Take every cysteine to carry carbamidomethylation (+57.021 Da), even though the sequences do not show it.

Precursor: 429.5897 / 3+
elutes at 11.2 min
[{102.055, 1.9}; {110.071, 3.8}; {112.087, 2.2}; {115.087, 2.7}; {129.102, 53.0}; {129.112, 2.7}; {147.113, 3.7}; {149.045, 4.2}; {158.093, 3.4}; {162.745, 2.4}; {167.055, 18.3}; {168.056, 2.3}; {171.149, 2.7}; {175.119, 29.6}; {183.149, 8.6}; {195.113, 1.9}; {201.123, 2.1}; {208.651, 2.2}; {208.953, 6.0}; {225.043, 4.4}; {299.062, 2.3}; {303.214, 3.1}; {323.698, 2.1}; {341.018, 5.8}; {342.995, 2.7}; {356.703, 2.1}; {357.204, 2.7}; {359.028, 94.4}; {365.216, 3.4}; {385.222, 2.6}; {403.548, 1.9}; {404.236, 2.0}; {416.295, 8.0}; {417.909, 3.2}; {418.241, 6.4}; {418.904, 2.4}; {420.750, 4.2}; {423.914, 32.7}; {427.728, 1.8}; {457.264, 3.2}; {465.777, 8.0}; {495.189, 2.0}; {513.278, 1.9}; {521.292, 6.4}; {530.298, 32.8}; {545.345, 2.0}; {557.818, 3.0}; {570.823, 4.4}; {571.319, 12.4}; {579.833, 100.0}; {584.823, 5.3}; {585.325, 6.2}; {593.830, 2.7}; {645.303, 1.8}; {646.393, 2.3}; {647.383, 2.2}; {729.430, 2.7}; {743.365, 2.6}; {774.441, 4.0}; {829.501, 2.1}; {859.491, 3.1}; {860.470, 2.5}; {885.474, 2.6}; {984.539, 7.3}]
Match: KVERQTELKR
Probability: 99%
PTMs: none
Molecular formula: C54H99N19O17
Calculated monoisotopic mass: 1285.7466 Da
Precursor error: +0.5 ppm
Backbone bonds with an ion: 9 of 9
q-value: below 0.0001
Observed mass: 1285.747 Da
Order not shown by the fragments: none
Fragment matches: 102.055 imm(E), 112.087 imm(R-17), 129.112 imm(R), 158.093 y1-17, 175.119 y1, 208.651 y3^2, 303.214 y2, 323.698 y5^2, 385.222 int(VER), 416.295 y3, 423.914 precursor-17^3, 427.728 b7-17^2, 457.264 y7-17^2, 465.777 y7^2, 513.278 int(VERQ), 521.292 y8-18^2, 530.298 y8^2, 545.345 y4, 570.823 y9-18^2, 571.319 y9-17^2, 579.833 y9^2, 646.393 y5, 774.441 y6, 984.539 b8

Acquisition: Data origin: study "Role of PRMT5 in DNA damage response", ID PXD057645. The sample was prepared from Homo sapiens. Experimental condition: treatment: untreated. Digest: trypsin. The instrument in this experiment was Orbitrap Exploris 240; ions were fragmented by HCD.